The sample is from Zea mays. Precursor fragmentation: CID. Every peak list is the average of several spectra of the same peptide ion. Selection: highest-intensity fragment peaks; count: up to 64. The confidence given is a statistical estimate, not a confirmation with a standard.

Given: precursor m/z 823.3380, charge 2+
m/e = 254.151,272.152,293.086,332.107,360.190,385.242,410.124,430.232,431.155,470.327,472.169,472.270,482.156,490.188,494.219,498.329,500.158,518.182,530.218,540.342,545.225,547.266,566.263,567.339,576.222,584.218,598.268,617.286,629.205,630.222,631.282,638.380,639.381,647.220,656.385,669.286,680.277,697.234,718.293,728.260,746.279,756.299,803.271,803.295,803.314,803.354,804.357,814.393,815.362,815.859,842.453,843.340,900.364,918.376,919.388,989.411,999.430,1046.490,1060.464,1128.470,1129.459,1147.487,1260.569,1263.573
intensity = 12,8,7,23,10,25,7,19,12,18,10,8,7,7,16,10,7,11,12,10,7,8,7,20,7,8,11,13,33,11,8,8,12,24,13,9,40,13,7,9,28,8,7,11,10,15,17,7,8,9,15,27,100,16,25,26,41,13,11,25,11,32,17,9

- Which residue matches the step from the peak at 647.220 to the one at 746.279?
  The gap comes to 99.059. The residue that fits is valine (V), residue mass 99.068.

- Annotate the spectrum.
  y4 = 494.219, y6 +N[+0.9840]A = 680.277, y7 +Y = 843.340, y8 +G = 900.364, y9 +V = 999.430, y10 +E = 1128.470, b3 +ESD = 332.107, b4 +W = 518.182, b5 +E = 647.220, b6 +V = 746.279, b7 +G = 803.314, b5-H2O = 629.205, a4 = 490.188, a6 = 718.293, DWE internal = 431.155, DWEV internal = 530.218, y10 isotope = 1129.459

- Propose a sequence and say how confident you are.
  ESDWEVGYN[+0.9840]AMTDK [99%]

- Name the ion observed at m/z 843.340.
  For m/z 843.340, the assignment is y7: the last 7 residues (YNAMTDK), charge 1+.

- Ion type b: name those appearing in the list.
  b3, b4, b5, b6 and b7.

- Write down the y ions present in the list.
  y4, y6, y7, y8, y9 and y10.